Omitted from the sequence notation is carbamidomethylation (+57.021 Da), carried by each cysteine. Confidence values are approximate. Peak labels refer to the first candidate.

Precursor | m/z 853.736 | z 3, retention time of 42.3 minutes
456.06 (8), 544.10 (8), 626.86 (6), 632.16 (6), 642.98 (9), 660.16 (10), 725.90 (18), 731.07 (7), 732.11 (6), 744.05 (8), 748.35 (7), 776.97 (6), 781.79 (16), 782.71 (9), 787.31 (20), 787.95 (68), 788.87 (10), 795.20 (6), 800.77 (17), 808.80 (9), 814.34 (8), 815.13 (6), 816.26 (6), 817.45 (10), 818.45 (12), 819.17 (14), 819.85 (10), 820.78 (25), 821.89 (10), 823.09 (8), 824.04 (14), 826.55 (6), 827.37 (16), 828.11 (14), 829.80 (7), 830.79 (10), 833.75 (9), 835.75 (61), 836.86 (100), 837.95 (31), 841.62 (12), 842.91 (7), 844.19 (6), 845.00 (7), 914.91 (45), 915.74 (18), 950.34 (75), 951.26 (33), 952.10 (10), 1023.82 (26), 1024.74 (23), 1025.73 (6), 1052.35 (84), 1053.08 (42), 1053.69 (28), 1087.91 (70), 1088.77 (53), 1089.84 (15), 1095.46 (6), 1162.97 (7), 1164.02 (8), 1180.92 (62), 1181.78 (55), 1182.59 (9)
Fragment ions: 1095.46 [y(9)], 800.77 [y(13)^2+], 914.91 [y(15)^2+], 950.34 [y(16)^2+], 1052.35 [y(18)^2+], 1087.91 [y(19)^2+], 725.90 [y(19)^3+], 1180.92 [y(21)^2+], 787.95 [y(21)^3+], 456.06 [b(5)], 660.16 [b(7)], 827.37 [b(9)-18], 817.45 [a(9)]
Best match: VVGEAGFANNDECTTQVDHQIVR - strong, 90%
Modified residues: only the fixed ones
Elemental formula: C106H167N33O39S
Backbone bonds with an ion: 7 of 22
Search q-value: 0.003
Residues the ladder does not order: G3-E4, G6-F7, D11-T14, T15-R23

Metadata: Peptides were generated by digestion with trypsin. MS/MS fragmentation: CID. Fragment m/z values are accurate only to about 0.5.